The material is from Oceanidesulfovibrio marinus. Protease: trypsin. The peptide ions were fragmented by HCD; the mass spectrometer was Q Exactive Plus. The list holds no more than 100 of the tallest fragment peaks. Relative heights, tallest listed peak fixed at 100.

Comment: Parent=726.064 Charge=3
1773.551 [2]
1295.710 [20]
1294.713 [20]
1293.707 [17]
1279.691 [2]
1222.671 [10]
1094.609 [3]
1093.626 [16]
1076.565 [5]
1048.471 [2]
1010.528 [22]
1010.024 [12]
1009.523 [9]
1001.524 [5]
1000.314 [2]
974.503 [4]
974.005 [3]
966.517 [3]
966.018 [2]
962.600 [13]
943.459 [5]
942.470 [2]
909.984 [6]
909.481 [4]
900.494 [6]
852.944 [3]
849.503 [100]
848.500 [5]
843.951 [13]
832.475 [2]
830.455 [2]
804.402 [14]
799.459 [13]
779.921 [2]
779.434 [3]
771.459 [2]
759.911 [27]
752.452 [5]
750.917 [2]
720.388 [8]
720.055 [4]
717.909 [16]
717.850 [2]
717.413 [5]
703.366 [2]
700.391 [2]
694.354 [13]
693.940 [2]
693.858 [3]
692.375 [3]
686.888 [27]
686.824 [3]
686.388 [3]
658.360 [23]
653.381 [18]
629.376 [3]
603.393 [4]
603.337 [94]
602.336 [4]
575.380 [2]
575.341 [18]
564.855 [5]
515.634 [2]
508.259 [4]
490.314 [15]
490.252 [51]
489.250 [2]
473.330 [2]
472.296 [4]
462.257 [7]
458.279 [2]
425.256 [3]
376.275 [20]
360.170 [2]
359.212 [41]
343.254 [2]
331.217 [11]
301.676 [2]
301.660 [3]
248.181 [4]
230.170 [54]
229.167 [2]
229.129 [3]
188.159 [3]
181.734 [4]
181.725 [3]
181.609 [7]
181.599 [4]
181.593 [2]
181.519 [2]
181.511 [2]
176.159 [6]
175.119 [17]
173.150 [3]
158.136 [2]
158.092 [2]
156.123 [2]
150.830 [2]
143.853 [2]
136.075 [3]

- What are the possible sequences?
  [+229.1629]-ELADLK[+229.1629]EDQGELMAR 0.99

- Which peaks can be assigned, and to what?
  230.17 (intact tag), 359.21 (b1), 686.89 (b8^2), 759.91 (y11^2), 658.36 (b4), 175.12 (y1), 804.40 (y7), 843.95 (b11^2), 331.22 (a1), 720.39 (prec-17^3), 900.49 (b12^2), 909.98 (y14^2 13C), 564.86 (b6^2), 1001.52 (b14^2), 602.34 (internal K[+229.1629]ED), 909.48 (y14^2), 720.06 (prec-18^3), 472.30 (b2), 629.38 (b7^2), 229.13 (y2-17), 779.43 (b10^2), 966.52 (b13^2 13C), 852.94 (y13^2), 750.92 (b9^2), 158.09 (y1-17), 703.37 (y10^2), 360.17 (y3-17), 1048.47 (y9), 966.02 (b13^2)